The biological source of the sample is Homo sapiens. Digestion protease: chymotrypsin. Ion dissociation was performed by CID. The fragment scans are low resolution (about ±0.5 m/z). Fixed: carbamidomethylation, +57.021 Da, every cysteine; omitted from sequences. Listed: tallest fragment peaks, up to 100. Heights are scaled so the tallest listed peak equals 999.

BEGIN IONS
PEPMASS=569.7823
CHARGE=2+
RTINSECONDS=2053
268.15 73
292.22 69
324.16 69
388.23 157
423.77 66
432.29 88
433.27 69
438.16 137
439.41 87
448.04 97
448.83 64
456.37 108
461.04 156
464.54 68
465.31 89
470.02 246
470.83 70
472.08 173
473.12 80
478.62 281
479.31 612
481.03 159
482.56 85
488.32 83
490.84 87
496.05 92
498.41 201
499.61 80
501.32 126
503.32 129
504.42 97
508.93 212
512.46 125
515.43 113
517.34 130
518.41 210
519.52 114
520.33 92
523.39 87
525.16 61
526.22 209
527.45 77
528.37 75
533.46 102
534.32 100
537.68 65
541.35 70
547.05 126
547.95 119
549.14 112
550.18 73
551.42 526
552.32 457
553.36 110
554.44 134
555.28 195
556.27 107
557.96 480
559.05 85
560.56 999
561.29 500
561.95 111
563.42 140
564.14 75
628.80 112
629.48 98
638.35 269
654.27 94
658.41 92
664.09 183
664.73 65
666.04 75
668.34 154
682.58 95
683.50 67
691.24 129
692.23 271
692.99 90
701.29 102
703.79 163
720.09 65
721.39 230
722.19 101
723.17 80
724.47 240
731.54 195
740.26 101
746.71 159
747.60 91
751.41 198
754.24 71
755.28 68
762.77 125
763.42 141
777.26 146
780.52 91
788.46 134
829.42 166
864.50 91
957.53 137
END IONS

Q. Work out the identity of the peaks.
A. 292.22 (y2-H2O), 388.23 (b3), 438.16 (y3), 479.31 (b8²⁺), 501.32 (b4), 555.28 (b5-NH3), 560.56 (precursor-H2O²⁺), 638.35 (y5), 701.29 (b6), 751.41 (y6), 829.42 (b7), 864.50 (y7), 957.53 (b8)

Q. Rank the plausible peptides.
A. CNLLAEKQY (confidence 0.99)

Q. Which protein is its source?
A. Alpha-2-HS-glycoprotein (AHSG, P02765), residues 219 to 227; number of other genes with the same peptide: 1.

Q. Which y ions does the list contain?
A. y3, y5, y6 and y7.

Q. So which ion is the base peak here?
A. The peak at m/z 560.56 comes from precursor-H2O²⁺, that is, the whole peptide after loss of water.